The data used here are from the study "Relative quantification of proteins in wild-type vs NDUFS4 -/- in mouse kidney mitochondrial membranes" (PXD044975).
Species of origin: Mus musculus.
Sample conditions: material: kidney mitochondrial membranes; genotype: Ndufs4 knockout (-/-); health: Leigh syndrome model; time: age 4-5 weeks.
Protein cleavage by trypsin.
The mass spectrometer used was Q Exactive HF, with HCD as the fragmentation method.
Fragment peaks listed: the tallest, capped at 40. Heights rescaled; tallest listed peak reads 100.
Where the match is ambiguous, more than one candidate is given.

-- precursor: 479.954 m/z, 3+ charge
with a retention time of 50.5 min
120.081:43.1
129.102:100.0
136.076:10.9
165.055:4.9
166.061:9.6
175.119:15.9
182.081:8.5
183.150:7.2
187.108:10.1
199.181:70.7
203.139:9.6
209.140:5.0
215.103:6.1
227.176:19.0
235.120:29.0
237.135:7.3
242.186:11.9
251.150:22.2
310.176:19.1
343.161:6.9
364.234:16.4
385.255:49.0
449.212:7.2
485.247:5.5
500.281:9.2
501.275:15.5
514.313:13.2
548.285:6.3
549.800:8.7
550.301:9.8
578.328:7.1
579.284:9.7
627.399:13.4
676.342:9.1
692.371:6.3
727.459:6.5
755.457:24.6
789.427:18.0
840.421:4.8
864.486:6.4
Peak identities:
y1 +Y 182.08
y2 +K 310.18
y7 864.49
y8(2+) +H 501.28
y9(2+) +P 549.80
b2 +LI 227.18
a2 199.18
int(DVQ) 343.16
int(PHVD) 449.21
int(PHVDV) 548.29
int(PHVDVQ) 676.34
imm. Y 136.08
y9(2+) 13C 550.30
Top hit: LILPHVDVQLKY
Probability correct: 95%
Other possibilities: none close
Modified residues: none
Share of listed intensity explained: 30%
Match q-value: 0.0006
From protein: Isocitrate dehydrogenase [NADP], mitochondrial (Idh2, P54071)
Precursor neutral mass: 1436.840 Da
Cleavage: one end was not made by the enzyme
Stretches of unproven order: V6-L10